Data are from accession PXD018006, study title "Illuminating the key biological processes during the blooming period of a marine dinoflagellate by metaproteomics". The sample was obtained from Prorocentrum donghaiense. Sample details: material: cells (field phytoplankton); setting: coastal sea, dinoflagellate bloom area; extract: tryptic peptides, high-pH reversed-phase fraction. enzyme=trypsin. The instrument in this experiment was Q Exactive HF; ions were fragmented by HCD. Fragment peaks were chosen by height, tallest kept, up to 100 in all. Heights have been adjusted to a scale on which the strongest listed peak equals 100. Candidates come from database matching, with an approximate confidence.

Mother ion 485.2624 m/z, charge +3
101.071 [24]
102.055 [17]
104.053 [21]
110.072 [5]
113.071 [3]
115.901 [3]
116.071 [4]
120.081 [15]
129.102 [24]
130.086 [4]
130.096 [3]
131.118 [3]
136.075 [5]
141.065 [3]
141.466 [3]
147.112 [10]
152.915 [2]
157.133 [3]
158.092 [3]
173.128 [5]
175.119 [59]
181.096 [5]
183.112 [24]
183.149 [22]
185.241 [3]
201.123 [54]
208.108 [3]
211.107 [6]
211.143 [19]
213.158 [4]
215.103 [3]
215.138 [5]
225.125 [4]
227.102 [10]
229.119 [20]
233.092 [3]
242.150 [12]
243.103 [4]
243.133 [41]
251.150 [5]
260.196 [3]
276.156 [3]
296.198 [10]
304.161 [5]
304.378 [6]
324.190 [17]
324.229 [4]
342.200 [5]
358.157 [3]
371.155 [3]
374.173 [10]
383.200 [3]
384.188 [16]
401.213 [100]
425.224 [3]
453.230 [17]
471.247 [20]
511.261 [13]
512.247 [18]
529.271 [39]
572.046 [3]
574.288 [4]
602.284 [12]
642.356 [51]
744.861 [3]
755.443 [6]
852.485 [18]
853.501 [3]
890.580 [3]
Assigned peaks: y(3) 401.213, y(1) 175.119, a(2) 201.123, y(5) 642.356, int. IE 243.133, y(4) 529.271, imm Q 101.071, int. PL-CO 183.149, imm M 104.053, b(2) 229.119, b(4) 471.247, int. PL 211.143, y(4)-NH3 512.247, y(7) 852.485, b(3)-H2O 324.190, b(4)-H2O 453.230, a(1) 102.055, y(3)-NH3 384.188, y(4)-H2O 511.261, int. LQ 242.150, b(5) 602.284, int. PE 227.102, int. IEM 374.173, y(6) 755.443, b(2)-H2O 211.107, b(3) 342.200, int. IE-CO 215.138, y(2) 304.161, int. VI 213.158, a(5) 574.288, int. IE-H2O 225.125, int. PLL 324.229, y(3)-H2O 383.200, y(1)-NH3 158.092
Assignment: EVIEMPLLQPER
Probability correct: 99%
Molecular formula: C64H108N16O20S | Precursor mass error: +0.5 ppm | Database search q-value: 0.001 | Order not shown by the fragments: E1-V2